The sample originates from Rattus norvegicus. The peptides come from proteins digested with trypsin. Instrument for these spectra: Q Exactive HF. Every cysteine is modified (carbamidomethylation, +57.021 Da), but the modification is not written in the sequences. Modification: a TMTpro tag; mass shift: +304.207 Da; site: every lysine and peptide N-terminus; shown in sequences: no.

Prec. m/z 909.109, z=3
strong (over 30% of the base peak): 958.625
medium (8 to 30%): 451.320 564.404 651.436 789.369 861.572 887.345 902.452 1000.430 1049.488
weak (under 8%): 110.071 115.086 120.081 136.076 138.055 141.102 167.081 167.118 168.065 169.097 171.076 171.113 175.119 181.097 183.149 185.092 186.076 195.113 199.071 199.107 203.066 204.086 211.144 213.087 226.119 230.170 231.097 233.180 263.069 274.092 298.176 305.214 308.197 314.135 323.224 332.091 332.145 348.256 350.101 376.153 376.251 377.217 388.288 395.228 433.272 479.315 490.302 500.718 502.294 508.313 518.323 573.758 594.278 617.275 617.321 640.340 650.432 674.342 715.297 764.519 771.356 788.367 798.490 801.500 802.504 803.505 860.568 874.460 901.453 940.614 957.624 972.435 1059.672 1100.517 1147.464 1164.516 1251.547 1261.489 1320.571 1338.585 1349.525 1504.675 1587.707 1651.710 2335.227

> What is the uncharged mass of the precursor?
The value is 2724.305 Da, the product of (m/z − 1.00728) and 3.

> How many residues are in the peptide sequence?
The peptide has 20 residues.

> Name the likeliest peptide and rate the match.
1. AGS[Phospho]DGDIM[Oxidation]DSSTETPPISIK - 0.99

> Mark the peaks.
167.118,int PP-CO
171.113,int TP-CO
181.097,int TP-H2O
183.149,int PI-CO
195.113,int PP
199.107,int TP
203.066,int DS
211.144,int PI
213.087,int TE-H2O
231.097,int TE
263.069,int M[Oxidation]D
298.176,int PIS
305.214,tag ion
308.197,int PPI
314.135,int TET-H2O
332.091,int M[Oxidation]DS-H2O
332.145,int TET
348.256,a1
350.101,int M[Oxidation]DS
376.153,int DIM[Oxidation]
376.251,b1
395.228,int PPIS
433.272,b2
451.320,y1
502.294,b3-H3PO4
508.313,int PPISI
564.404,y2
617.321,b4-H3PO4
651.436,y3
674.342,b5-H3PO4
715.297,b4
764.519,y4
789.369,b6-H3PO4
861.572,y5
887.345,b6
902.452,b7-H3PO4
940.614,y6-H2O
958.625,y6
972.435,a7
1000.430,b7
1049.488,b8-H3PO4
1059.672,y7
1147.464,b8
1164.516,b9-H3PO4
1251.547,b10-H3PO4
1338.585,b11-H3PO4
1349.525,b10

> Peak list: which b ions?
b1, b2, b4, b6, b7, b8 and b10.

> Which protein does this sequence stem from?
Capping protein regulator and myosin 1 linker 2 (Carmil2, A0A8I6AF10), residues 1204 to 1223 (other genes whose proteins hold it: 1).

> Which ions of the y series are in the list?
y1, y2, y3, y4, y5, y6 and y7.